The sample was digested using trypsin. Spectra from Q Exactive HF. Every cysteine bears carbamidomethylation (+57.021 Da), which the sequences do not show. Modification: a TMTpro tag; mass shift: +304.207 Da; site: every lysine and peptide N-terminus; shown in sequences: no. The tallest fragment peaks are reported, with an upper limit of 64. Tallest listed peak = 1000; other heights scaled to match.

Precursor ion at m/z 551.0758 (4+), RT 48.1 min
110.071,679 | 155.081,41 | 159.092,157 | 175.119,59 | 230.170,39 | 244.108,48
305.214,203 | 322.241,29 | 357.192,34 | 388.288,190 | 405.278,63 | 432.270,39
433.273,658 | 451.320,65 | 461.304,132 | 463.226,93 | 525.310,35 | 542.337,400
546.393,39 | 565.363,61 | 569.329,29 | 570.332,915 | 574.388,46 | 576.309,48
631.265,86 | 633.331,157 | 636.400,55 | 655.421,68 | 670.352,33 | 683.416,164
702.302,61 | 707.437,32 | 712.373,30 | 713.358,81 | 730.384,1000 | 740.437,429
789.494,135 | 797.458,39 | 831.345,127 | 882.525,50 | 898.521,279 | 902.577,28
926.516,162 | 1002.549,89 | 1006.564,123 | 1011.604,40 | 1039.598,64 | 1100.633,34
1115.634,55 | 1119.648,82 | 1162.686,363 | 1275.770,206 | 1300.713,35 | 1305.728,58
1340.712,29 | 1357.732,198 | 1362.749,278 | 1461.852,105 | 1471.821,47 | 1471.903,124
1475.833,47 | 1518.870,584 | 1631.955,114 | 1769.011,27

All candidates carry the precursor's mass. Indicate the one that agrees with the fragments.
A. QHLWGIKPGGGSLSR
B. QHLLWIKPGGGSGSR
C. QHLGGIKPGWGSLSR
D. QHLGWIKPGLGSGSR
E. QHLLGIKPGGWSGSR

(D)

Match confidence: very high
Assignments:
110.07	Imm-H
155.08	internal PG
159.09	Imm-W
175.12	y1
244.11	internal GW
305.21	tag ion
357.19	internal LGW
405.28	a1
433.27	b1
463.23	y5
542.34	a2
546.39	internal IK
570.33	b2
576.31	y6
633.33	y7
655.42	a3
683.42	b3
712.37	y8-H2O
713.36	y8-NH3
730.38	y8
740.44	b4
789.49	internal GWIK
898.52	a5
926.52	b5
1011.60	a6
1039.60	b6
1162.69	y9
1275.77	y10
1461.85	y11
1471.90	b7
1518.87	y12
1631.96	y13
1769.01	y14